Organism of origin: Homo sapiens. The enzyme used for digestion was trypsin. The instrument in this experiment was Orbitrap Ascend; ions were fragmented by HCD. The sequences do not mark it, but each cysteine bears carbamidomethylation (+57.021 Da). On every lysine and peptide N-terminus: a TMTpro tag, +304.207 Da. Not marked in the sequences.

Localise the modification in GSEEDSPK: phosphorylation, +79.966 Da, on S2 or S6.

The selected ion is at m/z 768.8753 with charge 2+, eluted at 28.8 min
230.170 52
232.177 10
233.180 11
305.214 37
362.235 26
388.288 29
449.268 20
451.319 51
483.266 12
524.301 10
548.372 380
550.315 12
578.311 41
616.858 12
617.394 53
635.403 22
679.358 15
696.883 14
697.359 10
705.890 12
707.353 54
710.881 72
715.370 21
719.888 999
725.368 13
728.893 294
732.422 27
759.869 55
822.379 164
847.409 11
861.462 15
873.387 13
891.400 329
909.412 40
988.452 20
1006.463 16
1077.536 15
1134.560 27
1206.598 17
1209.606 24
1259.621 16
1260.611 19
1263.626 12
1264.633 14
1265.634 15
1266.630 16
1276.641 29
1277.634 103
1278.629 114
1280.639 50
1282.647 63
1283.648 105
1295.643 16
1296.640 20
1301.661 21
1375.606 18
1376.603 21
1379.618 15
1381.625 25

For b3 at 578.311, b4 at 707.353 and b5 at 822.379, S6 gives a match and placement on S2 gives none. GSEEDS[+79.9663]PK, modified at S6.

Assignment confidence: almost certain, 99%
Fragment matches:
ion	m/z
cleaved tag	305.214
b1	362.235
b2	449.268
y1	451.319
y2	548.372
a3	550.315
b3	578.311
y3-H3PO4	617.394
a4	679.358
y3-H2O	697.359
b4	707.353
y3	715.370
prec-H3PO4++	719.888
y4-H3PO4	732.422
prec-H2O++	759.869
b5	822.379
y5-H3PO4	861.462
b6-H3PO4	891.400
b7-H3PO4	988.452
y7-H3PO4	1077.536